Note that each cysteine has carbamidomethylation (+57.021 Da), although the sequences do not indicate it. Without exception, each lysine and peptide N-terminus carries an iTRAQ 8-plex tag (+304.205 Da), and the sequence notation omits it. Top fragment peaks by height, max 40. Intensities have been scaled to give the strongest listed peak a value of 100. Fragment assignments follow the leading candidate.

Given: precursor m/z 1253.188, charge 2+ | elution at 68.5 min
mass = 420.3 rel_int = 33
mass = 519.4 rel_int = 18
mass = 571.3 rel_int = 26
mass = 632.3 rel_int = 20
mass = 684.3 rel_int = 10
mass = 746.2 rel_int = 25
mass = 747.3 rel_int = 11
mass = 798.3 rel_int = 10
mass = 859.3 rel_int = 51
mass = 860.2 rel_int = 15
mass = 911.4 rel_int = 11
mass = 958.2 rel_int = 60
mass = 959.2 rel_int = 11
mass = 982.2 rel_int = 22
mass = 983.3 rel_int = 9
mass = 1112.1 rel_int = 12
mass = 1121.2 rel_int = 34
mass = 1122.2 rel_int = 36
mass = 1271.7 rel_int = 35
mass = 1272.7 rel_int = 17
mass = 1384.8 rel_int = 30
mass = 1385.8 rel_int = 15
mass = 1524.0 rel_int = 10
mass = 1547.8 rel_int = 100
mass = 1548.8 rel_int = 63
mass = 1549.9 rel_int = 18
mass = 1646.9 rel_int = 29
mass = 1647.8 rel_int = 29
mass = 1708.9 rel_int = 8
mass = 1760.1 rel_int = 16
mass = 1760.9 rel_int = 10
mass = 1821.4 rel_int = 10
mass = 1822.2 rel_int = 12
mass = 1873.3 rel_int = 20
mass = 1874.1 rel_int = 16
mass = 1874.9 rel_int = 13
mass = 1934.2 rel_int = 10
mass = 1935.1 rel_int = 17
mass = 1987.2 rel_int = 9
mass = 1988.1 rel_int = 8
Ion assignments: 571.3 is y5, 684.3 is y6, 798.3 is y7, 911.4 is y8, 1271.7 is y11, 1384.8 is y12, 1547.8 is y13, 1646.9 is y14, 1760.1 is y15, 1987.2 is y17, 420.3 is b1, 519.4 is b2, 632.3 is b3, 746.2 is b4, 859.3 is b5, 1524.0 is b10, 1935.1 is b14, 747.3 is b4 13C, 860.2 is b5 13C, 1272.7 is y11 13C, 1385.8 is y12 13C, 1548.8 is y13 13C, 1647.8 is y14 13C, 1760.9 is y15 13C, 1988.1 is y17 13C
Possible peptides:
1. DVLNLVYLCEALNLPEVAR: 0.99
Formula: C105[13C]7H185N28[15N]O33S
Matched intensity: 68%
Bond coverage: 13 of 18
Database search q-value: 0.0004
Precursor neutral mass: 2504.361 Da
Stretches of unproven order: C9-E10, P15-R19

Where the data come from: Source organism: Rattus rattus. The sample: material: INS-1E insulinoma cells; strain: INS-1E. The proteins underwent trypsin digestion. The instrument was LTQ Orbitrap Velos, and the fragmentation method was CID. Low-resolution MS/MS; allow 0.5 m/z on fragment masses.